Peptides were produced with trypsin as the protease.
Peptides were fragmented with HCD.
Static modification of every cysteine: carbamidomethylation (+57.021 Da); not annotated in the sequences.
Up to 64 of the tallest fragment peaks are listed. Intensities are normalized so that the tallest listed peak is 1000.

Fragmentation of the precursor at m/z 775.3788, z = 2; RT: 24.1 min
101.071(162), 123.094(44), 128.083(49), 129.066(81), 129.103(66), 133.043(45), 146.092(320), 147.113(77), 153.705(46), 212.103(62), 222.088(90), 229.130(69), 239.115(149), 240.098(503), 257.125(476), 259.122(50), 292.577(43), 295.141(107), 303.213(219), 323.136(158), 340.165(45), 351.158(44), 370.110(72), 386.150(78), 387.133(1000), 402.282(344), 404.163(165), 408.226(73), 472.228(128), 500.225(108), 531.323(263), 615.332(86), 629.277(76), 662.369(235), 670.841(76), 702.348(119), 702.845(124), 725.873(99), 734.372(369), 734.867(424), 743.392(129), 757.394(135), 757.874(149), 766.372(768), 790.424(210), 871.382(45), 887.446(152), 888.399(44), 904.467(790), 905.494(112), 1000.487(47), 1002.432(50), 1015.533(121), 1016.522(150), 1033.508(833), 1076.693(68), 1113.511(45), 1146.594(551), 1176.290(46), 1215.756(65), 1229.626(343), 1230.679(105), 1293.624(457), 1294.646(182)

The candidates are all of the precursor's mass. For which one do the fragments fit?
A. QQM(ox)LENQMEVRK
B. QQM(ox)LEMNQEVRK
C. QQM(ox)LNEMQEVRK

Final answer: A, QQM(ox)LENQMEVRK. b and y ions with a match: 13 for A, 10 for B and 10 for C.

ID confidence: near certain
Explained peaks: 101.07 (a1), 129.10 (y1-H2O), 147.11 (y1), 229.13 (a2), 239.12 (b2-H2O), 240.10 (b2-NH3), 257.13 (b2), 303.21 (y2), 386.15 (b3-H2O), 387.13 (b3-NH3), 402.28 (y3), 404.16 (b3), 500.23 (b4-NH3), 531.32 (y4), 662.37 (y5), 702.35 (y11-H2O++), 702.85 (y11-NH3++), 766.37 (precursor-H2O++), 790.42 (y6), 887.45 (y7-NH3), 888.40 (b7), 904.47 (y7), 1033.51 (y8), 1146.59 (y9), 1229.63 (y10-CH4SO), 1293.62 (y10)